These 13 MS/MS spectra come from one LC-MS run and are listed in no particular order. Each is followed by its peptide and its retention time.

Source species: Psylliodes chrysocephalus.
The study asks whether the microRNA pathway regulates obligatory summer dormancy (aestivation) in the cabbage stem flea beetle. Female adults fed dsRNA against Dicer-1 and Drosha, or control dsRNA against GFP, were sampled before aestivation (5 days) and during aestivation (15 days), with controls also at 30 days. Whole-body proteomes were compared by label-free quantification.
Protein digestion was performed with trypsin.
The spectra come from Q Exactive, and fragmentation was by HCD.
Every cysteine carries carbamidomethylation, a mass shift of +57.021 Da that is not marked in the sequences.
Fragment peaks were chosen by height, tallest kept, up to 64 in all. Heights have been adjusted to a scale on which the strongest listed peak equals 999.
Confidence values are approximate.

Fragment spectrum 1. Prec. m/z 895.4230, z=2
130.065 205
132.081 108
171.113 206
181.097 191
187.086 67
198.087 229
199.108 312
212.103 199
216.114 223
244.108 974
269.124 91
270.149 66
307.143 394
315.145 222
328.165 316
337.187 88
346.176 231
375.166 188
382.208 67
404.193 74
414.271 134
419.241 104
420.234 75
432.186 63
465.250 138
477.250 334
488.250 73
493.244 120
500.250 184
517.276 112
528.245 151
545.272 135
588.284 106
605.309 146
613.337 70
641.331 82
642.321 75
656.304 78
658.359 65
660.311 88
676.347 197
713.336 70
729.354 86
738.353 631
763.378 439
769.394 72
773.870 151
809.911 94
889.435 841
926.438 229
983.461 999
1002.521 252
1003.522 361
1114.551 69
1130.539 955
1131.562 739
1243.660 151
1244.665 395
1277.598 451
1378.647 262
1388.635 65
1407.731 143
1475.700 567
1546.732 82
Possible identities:
- GWAPTFFGYSAQGLCK, 0.99
Annotation:
307.14,y2
477.25,y4
605.31,y5
676.35,y6
763.38,y7
926.44,y8
983.46,y9
1130.54,y10
1277.60,y11
1378.65,y12
1475.70,y13
738.35,y13++
1546.73,y14
773.87,y14++
244.11,b2
315.15,b3
660.31,b6
588.28,y5-NH3
729.35,y13-H2O++
216.11,a2
171.11,int(GL)
181.10,int(PT-H2O)
199.11,int(PT)
328.17,int(PTF-H2O)
346.18,int(PTF)
493.24,int(PTFF)
tR = 66.4 min

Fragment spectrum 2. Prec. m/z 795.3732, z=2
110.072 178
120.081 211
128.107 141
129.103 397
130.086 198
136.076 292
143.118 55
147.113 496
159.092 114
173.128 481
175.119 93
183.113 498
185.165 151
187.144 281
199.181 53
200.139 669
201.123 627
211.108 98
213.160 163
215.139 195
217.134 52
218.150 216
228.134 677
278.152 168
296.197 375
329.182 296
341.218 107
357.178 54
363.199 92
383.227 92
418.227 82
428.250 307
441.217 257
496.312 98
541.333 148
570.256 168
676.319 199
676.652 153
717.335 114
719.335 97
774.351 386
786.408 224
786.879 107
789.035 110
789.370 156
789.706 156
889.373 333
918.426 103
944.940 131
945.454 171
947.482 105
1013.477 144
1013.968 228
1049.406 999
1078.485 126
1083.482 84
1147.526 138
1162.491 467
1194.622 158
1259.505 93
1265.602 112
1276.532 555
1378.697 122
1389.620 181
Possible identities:
- VTLNICDGFEYMK, 0.99
Annotation:
147.11,y1
278.15,y2
441.22,y3
570.26,y4
717.34,y5
774.35,y6
889.37,y7
1049.41,y8
1162.49,y9
1276.53,y10
1389.62,y11
201.12,b2
428.25,b4
541.33,b5
129.10,y1-H2O
130.09,y1-NH3
1259.51,y10-NH3
183.11,b2-H2O
296.20,b3-H2O
173.13,a2
187.14,int(TL-CO)
200.14,int(LN-CO)
215.14,int(TL)
228.13,int(LN)
329.18,int(TLN)
341.22,int(LNI)
120.08,imm. F
136.08,imm. Y
tR = 60.1 min

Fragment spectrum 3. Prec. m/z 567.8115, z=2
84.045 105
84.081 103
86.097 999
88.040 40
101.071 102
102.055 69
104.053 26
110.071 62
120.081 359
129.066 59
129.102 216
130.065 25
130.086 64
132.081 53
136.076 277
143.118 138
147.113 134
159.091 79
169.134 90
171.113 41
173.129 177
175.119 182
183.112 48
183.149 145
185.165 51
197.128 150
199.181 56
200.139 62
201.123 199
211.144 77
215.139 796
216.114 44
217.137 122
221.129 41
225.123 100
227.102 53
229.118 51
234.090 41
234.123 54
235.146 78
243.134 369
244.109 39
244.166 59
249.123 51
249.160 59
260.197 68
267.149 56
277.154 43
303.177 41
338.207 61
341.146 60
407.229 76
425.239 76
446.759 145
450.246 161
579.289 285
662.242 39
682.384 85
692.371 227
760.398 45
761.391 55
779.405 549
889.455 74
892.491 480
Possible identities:
- EILSLEFQR, 0.99
Annotation:
175.12,y1
303.18,y2
450.25,y3
579.29,y4
692.37,y5
779.41,y6
892.49,y7
243.13,b2
761.39,y6-H2O
225.12,b2-H2O
338.21,b3-H2O
425.24,b4-H2O
102.06,a1
215.14,a2
173.13,int(LS-CO)
183.11,int(LS-H2O)
201.12,int(LS)
84.05,imm. E-H2O
86.10,imm. L/I
101.07,imm. Q
120.08,imm. F
tR = 49.9 min

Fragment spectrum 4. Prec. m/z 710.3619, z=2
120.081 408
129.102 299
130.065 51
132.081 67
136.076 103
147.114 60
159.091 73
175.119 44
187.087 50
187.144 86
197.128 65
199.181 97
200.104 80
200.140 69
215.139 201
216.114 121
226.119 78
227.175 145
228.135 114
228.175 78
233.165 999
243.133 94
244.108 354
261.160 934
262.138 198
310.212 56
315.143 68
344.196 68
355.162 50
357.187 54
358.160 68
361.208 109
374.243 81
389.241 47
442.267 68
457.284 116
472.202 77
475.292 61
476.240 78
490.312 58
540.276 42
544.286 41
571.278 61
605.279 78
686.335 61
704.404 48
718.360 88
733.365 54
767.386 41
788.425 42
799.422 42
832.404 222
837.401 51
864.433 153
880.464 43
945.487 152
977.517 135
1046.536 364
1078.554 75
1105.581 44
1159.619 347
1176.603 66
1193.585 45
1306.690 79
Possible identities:
- GWAQICAMLLEK, 0.99
Annotation:
147.11,y1
389.24,y3
704.40,y6
864.43,y7
977.52,y8
1105.58,y9
1176.60,y10
244.11,b2
315.14,b3
129.10,y1-H2O
344.20,y6-NH3++
544.29,y9-H2O++
216.11,a2
159.09,imm. W
tR = 68.3 min

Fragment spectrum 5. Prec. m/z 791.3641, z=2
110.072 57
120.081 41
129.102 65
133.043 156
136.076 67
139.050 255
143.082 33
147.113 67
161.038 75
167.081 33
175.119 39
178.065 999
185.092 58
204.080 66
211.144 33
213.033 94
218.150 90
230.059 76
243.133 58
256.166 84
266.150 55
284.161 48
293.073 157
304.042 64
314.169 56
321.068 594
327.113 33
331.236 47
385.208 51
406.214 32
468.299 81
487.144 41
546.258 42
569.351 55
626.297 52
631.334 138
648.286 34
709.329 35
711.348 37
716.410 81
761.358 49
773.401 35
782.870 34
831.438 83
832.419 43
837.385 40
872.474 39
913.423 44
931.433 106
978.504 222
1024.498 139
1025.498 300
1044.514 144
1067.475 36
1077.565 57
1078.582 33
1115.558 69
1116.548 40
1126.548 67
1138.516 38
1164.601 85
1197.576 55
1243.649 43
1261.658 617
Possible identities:
- CCPSVFDFTHIAK, 0.99
Annotation:
147.11,y1
218.15,y2
331.24,y3
468.30,y4
716.41,y6
831.44,y7
978.50,y8
1077.57,y9
1164.60,y10
1261.66,y11
631.33,y11++
711.35,y12++
321.07,b2
129.10,y1-H2O
1243.65,y11-H2O
487.14,b4-H2O
133.04,a1
293.07,a2
167.08,int(PS-H2O)
185.09,int(PS)
266.15,int(PSV-H2O)
284.16,int(PSV)
546.26,int(PSVFD)
110.07,imm. H
120.08,imm. F
tR = 48.2 min

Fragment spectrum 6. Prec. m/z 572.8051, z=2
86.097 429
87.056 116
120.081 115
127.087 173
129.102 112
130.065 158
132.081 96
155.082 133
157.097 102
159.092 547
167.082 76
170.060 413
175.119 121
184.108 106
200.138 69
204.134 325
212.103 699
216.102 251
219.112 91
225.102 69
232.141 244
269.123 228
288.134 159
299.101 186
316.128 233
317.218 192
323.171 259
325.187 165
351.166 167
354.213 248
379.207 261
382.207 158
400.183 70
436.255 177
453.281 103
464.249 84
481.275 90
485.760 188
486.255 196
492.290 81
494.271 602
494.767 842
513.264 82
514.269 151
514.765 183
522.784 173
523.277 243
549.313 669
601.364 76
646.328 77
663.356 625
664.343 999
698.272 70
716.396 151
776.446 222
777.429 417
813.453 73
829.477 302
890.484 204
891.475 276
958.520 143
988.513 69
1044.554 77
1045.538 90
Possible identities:
- WELDNGLIGK, 0.99
Annotation:
204.13,y2
317.22,y3
601.36,y6
716.40,y7
829.48,y8
958.52,y9
316.13,b2
129.10,y1-H2O
698.27,b6-NH3
288.13,a2
86.10,imm. L/I
87.06,imm. N
159.09,imm. W
tR = 51.0 min

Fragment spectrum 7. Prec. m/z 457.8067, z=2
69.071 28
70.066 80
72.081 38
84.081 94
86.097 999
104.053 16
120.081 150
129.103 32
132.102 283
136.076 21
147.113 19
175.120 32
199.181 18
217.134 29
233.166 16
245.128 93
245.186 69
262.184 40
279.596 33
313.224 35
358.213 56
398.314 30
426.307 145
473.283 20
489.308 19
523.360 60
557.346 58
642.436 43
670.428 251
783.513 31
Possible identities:
- KAIIPFIL, 0.99
Annotation:
132.10,y1
245.19,y2
489.31,y4
313.22,b3
426.31,b4
523.36,b5
262.18,b5++
670.43,b6
783.51,b7
398.31,a4
642.44,a6
217.13,int(PF-CO)
245.13,int(PF)
358.21,int(IPF)
70.07,imm. P
84.08,imm. K-NH3
86.10,imm. L/I
120.08,imm. F
tR = 69.3 min

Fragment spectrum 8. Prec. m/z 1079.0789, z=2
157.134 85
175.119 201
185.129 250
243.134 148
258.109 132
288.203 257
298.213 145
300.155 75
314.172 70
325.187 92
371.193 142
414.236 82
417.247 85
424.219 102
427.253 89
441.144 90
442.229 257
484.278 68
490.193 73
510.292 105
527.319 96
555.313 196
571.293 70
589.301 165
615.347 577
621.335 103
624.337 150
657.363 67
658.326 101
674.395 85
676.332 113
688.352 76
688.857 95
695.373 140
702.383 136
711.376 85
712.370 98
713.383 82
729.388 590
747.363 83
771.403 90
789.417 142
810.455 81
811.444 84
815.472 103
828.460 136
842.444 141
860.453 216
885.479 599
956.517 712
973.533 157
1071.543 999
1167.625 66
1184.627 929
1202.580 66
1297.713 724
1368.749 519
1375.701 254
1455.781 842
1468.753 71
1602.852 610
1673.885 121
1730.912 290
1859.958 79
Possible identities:
- LALEGAFSALLDAGVNPTEIR, 0.99
Annotation:
175.12,y1
288.20,y2
417.25,y3
615.35,y5
729.39,y6
828.46,y7
885.48,y8
956.52,y9
1071.54,y10
1184.63,y11
1297.71,y12
1368.75,y13
1455.78,y14
1602.85,y15
1673.89,y16
1730.91,y17
1859.96,y18
185.13,b2
298.21,b3
427.25,b4
484.28,b5
555.31,b6
702.38,b7
789.42,b8
860.45,b9
973.53,b10
711.38,y6-H2O
712.37,y6-NH3
810.46,y7-H2O
771.40,b8-H2O
842.44,b9-H2O
157.13,a2
527.32,a6
243.13,int(LE)
258.11,int(EGA)
300.16,int(LEG)
314.17,int(ALE)
371.19,int(ALEG)
tR = 83.6 min

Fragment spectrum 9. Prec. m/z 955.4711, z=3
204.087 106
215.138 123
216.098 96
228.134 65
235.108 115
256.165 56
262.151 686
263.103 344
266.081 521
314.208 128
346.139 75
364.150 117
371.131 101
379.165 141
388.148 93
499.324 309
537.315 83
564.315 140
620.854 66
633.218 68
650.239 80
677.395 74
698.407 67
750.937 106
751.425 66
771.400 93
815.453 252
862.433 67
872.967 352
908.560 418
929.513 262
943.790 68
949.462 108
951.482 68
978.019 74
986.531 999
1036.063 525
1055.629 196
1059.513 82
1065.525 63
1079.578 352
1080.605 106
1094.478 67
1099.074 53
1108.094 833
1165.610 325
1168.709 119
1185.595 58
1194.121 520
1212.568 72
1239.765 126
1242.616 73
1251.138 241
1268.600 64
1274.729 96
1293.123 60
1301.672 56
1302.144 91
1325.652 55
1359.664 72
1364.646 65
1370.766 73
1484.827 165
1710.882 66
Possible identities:
- FDTNGDGSVNIDEFLLSIRPPLSDSR, 0.99
Annotation:
262.15,y2
771.40,y7
564.32,y10++
620.85,y11++
677.40,y12++
750.94,y13++
815.45,y14++
872.97,y15++
929.51,y16++
986.53,y17++
1036.06,y18++
1079.58,y19++
1108.09,y20++
1165.61,y21++
1194.12,y22++
1251.14,y23++
1301.67,y24++
263.10,b2
364.15,b3
650.24,b6
1302.14,b24++
978.02,y17-NH3++
1099.07,y20-H2O++
1185.60,y22-NH3++
1242.62,y23-NH3++
346.14,b3-H2O
633.22,b6-NH3
1293.12,b24-H2O++
235.11,a2
949.46,prec-H2O+++
216.10,int(TN)
228.13,int(NI)
388.15,int(DTNG)
Likely interfering peptide: TIVINMALFPQAIPAALK [z=2] - b2 215.14, b3 314.21, y5 499.32, y9 908.56, y10 1055.63, y11 1168.71, y14 1484.83
tR = 81.4 min

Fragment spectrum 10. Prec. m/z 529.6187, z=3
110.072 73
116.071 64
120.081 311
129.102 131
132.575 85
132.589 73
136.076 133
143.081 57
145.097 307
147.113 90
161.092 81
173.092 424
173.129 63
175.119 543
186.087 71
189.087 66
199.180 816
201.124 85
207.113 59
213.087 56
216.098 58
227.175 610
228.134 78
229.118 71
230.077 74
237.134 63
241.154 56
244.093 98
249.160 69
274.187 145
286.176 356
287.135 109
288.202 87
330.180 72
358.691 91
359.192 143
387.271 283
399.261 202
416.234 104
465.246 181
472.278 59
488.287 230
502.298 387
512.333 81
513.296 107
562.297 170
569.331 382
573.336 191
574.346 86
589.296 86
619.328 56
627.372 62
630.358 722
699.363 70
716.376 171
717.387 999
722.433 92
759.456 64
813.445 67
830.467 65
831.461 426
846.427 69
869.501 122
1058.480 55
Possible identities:
- TAILLDNESGADIVR, 0.99
Annotation:
175.12,y1
274.19,y2
387.27,y3
502.30,y4
573.34,y5
630.36,y6
717.39,y7
846.43,y8
173.09,b2
286.18,b3
399.26,b4
627.37,b6
1058.48,y10-NH3
699.36,y13-NH3++
145.10,a2
199.18,int(IL-CO)
201.12,int(LD-CO)
216.10,int(SGA)
227.18,int(IL)
229.12,int(LD)
230.08,int(DN)
244.09,int(NE)
tR = 48.9 min

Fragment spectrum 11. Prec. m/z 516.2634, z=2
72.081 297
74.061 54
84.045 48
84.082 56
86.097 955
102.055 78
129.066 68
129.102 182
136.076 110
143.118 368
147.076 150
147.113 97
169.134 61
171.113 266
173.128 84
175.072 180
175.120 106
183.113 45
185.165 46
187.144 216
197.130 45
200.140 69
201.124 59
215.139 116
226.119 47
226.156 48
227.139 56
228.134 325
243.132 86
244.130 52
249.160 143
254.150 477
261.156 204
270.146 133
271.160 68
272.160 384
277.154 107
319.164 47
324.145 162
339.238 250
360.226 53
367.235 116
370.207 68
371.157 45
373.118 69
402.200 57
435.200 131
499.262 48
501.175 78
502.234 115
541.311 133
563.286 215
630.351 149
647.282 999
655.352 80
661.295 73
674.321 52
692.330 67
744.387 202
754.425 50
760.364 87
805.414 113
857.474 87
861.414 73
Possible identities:
- GLTIPDCQK, 0.99
Annotation:
147.11,y1
435.20,y3
647.28,y5
324.15,y5++
760.36,y6
861.41,y7
171.11,b2
272.16,b3
129.10,y1-H2O
254.15,b3-H2O
367.24,b4-H2O
143.12,a2
187.14,int(LT-CO)
197.13,int(LT-H2O)
215.14,int(LT)
373.12,int(PDC)
501.18,int(PDCQ)
74.06,imm. T
84.05,imm. Q-NH3
84.08,imm. K-NH3
86.10,imm. L/I
Likely interfering peptide: AGVLEPTMSK [z=2] - b2 129.07, b3 228.13, y5 563.29, y6 692.33, y7 805.41
tR = 24.2 min

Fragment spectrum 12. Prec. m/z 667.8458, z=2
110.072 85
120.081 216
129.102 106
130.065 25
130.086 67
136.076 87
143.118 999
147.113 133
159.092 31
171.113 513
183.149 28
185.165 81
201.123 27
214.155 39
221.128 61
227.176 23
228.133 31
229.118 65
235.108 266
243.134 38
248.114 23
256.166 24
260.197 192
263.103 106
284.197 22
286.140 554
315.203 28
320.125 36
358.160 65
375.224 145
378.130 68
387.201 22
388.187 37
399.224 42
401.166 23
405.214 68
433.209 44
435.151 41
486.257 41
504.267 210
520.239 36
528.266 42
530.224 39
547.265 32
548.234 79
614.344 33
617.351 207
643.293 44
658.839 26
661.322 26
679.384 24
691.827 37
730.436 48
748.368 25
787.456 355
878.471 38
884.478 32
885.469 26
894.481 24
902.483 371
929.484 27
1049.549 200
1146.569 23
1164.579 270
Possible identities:
- GLDFDGLIEDLK, 0.99
Annotation:
147.11,y1
260.20,y2
375.22,y3
504.27,y4
617.35,y5
730.44,y6
787.46,y7
902.48,y8
1049.55,y9
1164.58,y10
171.11,b2
286.14,b3
433.21,b4
548.23,b5
129.10,y1-H2O
130.09,y1-NH3
486.26,y4-H2O
884.48,y8-H2O
1146.57,y10-H2O
530.22,b5-H2O
143.12,a2
405.21,a4
520.24,a5
658.84,prec-H2O++
201.12,int(LD-CO)
227.18,int(LI)
229.12,int(LD)
235.11,int(DF-CO)
243.13,int(IE)
263.10,int(DF)
284.20,int(GLI)
320.13,int(FDG)
358.16,int(IED)
378.13,int(DFD)
399.22,int(DGLI)
435.15,int(DFDG)
120.08,imm. F
tR = 77.1 min

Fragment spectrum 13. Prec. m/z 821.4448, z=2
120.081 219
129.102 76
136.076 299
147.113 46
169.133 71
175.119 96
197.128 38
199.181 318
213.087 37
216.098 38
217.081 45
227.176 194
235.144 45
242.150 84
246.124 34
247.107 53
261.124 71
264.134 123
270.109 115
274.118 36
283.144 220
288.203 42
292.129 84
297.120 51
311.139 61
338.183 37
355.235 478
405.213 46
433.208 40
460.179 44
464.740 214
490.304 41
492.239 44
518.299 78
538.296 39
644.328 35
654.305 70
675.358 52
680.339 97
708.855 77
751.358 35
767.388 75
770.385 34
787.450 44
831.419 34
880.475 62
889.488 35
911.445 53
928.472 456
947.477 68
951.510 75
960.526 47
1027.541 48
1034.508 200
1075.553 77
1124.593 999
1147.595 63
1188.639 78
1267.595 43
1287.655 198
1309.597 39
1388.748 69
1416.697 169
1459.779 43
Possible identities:
- LLQYPVPPLEWMR, 0.99
Annotation:
175.12,y1
492.24,y3
831.42,y6
928.47,y7
464.74,y7++
1027.54,y8
1124.59,y9
1287.66,y10
644.33,y10++
227.18,b2
355.24,b3
518.30,b4
911.45,y7-NH3
199.18,a2
490.30,a4
169.13,int(PV-CO)
197.13,int(PV)
242.15,int(LQ)
261.12,int(YP)
264.13,int(QY-CO)
292.13,int(QY)
405.21,int(LQY)
136.08,imm. Y
Likely interfering peptide: LIGPDLSCAEWILR [z=2] - y2 288.20, y6 787.45, y7 947.48, y8 1034.51, y9 1147.60, y12 1416.70
tR = 76.4 min